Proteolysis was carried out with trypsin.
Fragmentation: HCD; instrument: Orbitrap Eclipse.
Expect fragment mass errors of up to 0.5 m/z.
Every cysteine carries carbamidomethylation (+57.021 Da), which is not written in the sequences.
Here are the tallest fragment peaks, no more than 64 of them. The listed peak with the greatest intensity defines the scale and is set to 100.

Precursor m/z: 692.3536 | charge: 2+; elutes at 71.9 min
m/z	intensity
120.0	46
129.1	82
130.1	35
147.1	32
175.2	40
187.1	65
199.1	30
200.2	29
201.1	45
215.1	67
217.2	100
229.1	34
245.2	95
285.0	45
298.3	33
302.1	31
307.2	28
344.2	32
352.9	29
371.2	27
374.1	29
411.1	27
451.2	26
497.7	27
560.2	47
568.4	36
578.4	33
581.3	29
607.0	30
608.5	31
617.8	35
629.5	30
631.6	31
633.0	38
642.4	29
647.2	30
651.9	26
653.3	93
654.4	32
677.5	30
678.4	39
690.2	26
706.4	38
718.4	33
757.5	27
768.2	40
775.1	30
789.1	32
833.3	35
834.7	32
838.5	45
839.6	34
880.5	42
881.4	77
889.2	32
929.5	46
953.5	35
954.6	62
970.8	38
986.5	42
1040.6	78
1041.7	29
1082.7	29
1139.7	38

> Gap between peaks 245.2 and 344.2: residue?
A difference of 99.0 is observed; it matches valine (V), residue mass 99.1.

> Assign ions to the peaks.
147.1  y1 +K
307.2  y2 +C
1040.6  y8
1139.7  y9 +V
245.2  b2 +PF
344.2  b3 +V
560.2  b5 +ES
129.1  y1-H2O
217.2  a2
120.0  F immonium
1041.7  y8 iso1

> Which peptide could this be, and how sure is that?
  PFVESYQIICK [very high]

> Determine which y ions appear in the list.
y1, y2, y8 and y9.

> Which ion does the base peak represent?
For m/z 217.2, the assignment is a2: the first 2 residues (PF), charge 1+, minus CO.

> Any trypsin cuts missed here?
None.

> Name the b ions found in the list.
b2, b3 and b5.